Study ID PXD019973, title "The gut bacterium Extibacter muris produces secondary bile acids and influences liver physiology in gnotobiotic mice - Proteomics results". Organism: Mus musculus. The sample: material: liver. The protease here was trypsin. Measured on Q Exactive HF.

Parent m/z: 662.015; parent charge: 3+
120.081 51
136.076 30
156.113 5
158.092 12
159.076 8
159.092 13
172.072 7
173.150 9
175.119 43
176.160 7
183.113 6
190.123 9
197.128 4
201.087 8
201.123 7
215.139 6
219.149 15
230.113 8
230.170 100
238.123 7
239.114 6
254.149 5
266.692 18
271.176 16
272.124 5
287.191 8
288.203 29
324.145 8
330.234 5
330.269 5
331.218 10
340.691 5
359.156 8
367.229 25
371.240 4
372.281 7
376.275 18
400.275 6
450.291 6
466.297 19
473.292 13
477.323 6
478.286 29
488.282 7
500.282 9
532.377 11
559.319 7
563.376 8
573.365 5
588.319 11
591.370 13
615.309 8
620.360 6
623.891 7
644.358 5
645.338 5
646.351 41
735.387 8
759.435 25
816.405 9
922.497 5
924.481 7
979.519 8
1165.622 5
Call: VFDK[+229.1629]DGNGYISAAELR - secure, 99%
Modifications: a TMT 6/10/11-plex tag on K4; Matched intensity: 54%; Bond coverage: 8 of 15; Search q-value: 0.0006; Measured neutral mass: 1983.023 Da
Assigned peaks:
| m/z | ion |
|---|---|
| 120.08 | F immonium |
| 136.08 | Y immonium |
| 158.09 | y1-NH3 |
| 175.12 | y1 |
| 219.15 | a2 |
| 230.11 | int SAA |
| 230.17 | tag ion |
| 271.18 | y2-NH3 |
| 272.12 | int AAE |
| 288.20 | y2 |
| 359.16 | int SAAE |
| 488.28 | y4 |
| 559.32 | y5 |
| 588.32 | int DK[+229.1629]D |
| 620.36 | int FDK[+229.1629] |
| 644.36 | int K[+229.1629]DGN |
| 645.34 | int DK[+229.1629]DG |
| 646.35 | y6 |
| 735.39 | int FDK[+229.1629]D |
| 759.44 | y7 |
| 922.50 | y8 |
| 979.52 | y9 |